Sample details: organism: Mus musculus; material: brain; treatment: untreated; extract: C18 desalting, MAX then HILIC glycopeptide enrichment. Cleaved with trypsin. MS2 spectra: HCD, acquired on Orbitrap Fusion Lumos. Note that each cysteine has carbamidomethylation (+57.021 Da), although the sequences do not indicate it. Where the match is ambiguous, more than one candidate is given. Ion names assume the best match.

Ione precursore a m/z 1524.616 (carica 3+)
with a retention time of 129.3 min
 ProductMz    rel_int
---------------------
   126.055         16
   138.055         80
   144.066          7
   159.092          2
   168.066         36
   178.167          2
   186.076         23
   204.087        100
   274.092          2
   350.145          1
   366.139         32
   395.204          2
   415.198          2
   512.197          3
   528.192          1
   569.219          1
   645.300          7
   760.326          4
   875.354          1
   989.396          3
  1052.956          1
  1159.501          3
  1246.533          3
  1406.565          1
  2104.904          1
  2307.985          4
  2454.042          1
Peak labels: 138.055: HexNAc fragment, 144.066: HexNAc fragment, 159.092: immonium W, 168.066: HexNAc-2H2O, 186.076: HexNAc-H2O, 204.087: HexNAc, 366.139: HexHexNAc, 395.204: y(3), 415.198: b(3), 512.197: HexHexNAcFuc, 528.192: Hex2HexNAc, 645.300: y(5), 760.326: y(6), 875.354: y(7), 989.396: y(8), 1052.956: Y0 2+, 1159.501: y(10), 1246.533: y(11), 1406.565: y(12), 2104.904: Y0, 2307.985: Y1, 2454.042: Y1+Fuc
First choice: LDWLGNCSGLNDDSYGYR plus an N-glycan near 2467 Da; its composition is open (0.90)
Neutral mass: 4570.826 Da